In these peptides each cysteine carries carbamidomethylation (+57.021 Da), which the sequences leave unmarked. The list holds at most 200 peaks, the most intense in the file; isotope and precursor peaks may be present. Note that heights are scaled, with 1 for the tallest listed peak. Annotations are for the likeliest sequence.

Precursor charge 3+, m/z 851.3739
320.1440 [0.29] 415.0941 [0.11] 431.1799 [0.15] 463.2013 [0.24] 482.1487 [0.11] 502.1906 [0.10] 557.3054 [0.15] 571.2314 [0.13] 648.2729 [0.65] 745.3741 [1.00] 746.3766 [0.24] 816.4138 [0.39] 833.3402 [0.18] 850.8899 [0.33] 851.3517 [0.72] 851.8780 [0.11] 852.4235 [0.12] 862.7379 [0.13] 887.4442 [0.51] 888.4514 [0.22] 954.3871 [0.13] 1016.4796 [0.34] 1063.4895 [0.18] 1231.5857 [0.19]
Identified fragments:
745.3741	y(7)
816.4138	y(8) +A
887.4442	y(9) +A
1016.4796	y(10) +E
1231.5857	y(12) +SQ
431.1799	b(4)
571.2314	b(6)-H2O
746.3766	y(7) isotope
888.4514	y(9) isotope
Suggested sequence: TAEETGAESSGATESQEAAPAATEEK
Estimated probability: 60%
Competing matches: none

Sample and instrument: Species of origin: Myxococcus xanthus DK 1622. Sample conditions: strain: DK1622 background; material: cells. The proteins underwent trypsin digestion. The mass spectrometer used was Orbitrap Exploris 480, with HCD as the fragmentation method.